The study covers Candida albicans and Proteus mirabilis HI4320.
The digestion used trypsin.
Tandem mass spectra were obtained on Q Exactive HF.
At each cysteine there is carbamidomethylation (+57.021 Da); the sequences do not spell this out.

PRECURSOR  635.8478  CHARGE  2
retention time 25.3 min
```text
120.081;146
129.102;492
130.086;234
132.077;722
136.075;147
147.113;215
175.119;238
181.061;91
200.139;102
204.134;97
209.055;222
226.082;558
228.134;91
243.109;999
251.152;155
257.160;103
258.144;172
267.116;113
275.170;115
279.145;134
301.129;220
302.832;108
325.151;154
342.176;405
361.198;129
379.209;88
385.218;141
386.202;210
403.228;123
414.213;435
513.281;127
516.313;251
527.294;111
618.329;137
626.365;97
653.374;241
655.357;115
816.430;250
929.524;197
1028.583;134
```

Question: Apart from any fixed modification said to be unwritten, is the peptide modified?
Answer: Modifications to report: none.

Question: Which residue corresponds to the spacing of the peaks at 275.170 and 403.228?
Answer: It works out to 128.058, which fits glutamine (Q) (residue mass 128.059).

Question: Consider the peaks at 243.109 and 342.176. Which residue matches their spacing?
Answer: That is a gap of 99.067, so it matches valine (V) (residue mass 99.068).

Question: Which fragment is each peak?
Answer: 147.113 (y1 +K); 275.170 (y2 +Q); 403.228 (y3 +Q); 516.313 (y4 +L); 653.374 (y5 +H); 816.430 (y6 +Y); 929.524 (y7 +L); 1028.583 (y8 +V); 243.109 (b2 +NQ); 342.176 (b3 +V); 618.329 (b5 +LY); 129.102 (y1-H2O); 130.086 (y1-NH3); 257.160 (y2-H2O); 258.144 (y2-NH3); 385.218 (y3-H2O); 386.202 (y3-NH3); 226.082 (b2-NH3); 325.151 (b3-NH3); 200.139 (internal QV-CO); 228.134 (internal QV); 251.152 (internal HL); 301.129 (internal YH); 379.209 (internal HLQ); 414.213 (internal LYH); 513.281 (internal VLYH); 527.294 (internal LYHL); 136.075 (imm Y)

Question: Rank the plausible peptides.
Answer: NQVLYHLQQK - near certain, 99%

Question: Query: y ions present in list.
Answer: y1, y2, y3, y4, y5, y6, y7 and y8.